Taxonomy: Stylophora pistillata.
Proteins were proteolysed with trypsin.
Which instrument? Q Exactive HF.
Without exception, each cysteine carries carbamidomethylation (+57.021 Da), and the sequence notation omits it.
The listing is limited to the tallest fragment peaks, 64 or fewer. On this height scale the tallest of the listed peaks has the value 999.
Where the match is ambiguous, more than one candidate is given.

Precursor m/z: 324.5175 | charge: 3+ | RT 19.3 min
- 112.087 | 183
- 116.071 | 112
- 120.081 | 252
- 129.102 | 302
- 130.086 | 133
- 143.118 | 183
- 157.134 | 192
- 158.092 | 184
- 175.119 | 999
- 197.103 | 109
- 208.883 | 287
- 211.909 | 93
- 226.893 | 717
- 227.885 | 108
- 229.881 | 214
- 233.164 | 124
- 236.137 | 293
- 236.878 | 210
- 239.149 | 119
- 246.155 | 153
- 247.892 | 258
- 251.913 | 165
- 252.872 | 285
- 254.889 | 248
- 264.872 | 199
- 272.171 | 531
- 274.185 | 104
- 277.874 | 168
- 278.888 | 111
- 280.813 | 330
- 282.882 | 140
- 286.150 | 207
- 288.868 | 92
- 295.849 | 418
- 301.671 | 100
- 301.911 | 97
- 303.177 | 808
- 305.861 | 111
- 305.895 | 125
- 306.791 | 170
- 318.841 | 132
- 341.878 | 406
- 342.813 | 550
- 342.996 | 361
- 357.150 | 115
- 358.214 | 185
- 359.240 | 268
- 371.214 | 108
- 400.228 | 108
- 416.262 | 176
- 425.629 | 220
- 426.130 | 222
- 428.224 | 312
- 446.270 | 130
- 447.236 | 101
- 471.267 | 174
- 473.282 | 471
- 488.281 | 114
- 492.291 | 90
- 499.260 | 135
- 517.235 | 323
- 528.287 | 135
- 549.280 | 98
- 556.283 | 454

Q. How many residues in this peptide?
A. A total of 9 residues.

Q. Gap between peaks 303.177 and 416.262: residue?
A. Observed difference: 113.085. Matching residue: leucine or isoleucine (L/I). Residue mass: 113.084.

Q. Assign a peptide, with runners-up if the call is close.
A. VRN[Deamidated]GAGLQR
Estimated probability: 0.95
Lower-ranked matches: -

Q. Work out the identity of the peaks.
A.
112.087,immonium R-NH3
120.081,b2-NH3++
158.092,y1-NH3
175.119,y1
239.149,b2-NH3
286.150,y2-NH3
303.177,y2
318.841,precursor-NH3+++
400.228,a4
416.262,y3
428.224,b4
471.267,a5
473.282,y4
499.260,b5
528.287,a6
556.283,b6

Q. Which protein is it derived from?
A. DNA double-strand break repair Rad50 ATPase (rad50, A0A2B4RUN1), residues 3818 to 3826.

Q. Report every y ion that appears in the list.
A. y1, y2, y3 and y4.